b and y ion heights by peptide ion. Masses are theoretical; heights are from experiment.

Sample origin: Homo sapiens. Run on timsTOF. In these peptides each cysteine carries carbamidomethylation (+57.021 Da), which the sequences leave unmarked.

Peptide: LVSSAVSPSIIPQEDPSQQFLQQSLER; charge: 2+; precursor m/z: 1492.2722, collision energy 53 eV
644.361/799 <b7>
741.414/799 <b8>
760.395/616 <y6>
941.530/566 <b10>
1054.614/999 <b11>
1148.606/766 <y9>
1279.726/549 <b13>
1460.749/849 <y12>

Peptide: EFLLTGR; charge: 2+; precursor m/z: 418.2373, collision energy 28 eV
232.140/165 <y2>
277.118/79 <b2>
333.188/127 <y3>
390.202/52 <b3>
446.272/999 <y4>
559.356/478 <y5>
706.425/65 <y6>

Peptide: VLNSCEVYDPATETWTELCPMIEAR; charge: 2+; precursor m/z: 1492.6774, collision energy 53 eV
703.308/480 <b6>
716.376/999 <y6>
965.440/959 <b8>
989.491/946 <y8>
1080.467/959 <b9>
1118.533/639 <y9>
1177.519/346 <b10>
1506.708/386 <y12>

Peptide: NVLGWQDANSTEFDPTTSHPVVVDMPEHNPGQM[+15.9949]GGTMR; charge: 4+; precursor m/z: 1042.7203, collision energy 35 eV
214.119/571 <b2>
327.203/435 <b3>
384.224/625 <b4>
570.303/211 <b5>
779.832/496 <y14++>
813.389/544 <b7>
884.426/211 <b8>
950.418/224 <y9>
985.948/652 <y18++>
998.469/238 <b9>
1050.967/387 <b19++>
1064.461/727 <y10>
1201.520/999 <y11>
1305.609/530 <b24++>
1427.141/802 <y26++>
1462.660/482 <b13>

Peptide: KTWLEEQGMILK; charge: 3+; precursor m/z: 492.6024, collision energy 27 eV
260.197/493 <y2>
373.281/569 <y3>
416.229/999 <b3>
504.321/166 <y4>
529.313/645 <b4>
561.343/458 <y5>
658.356/825 <b5>
674.352/326 <y11++>
689.401/819 <y6>
787.398/284 <b6>
818.444/486 <y7>
1103.519/624 <b9>

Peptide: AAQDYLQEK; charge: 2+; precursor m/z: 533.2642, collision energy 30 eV
276.155/629 <y2>
386.167/191 <b4>
404.214/456 <y3>
517.298/487 <y4>
549.230/259 <b5>
662.314/660 <b6>
680.361/999 <y5>
790.373/462 <b7>
795.388/432 <y6>
919.416/321 <b8>
923.447/345 <y7>
994.484/530 <y8>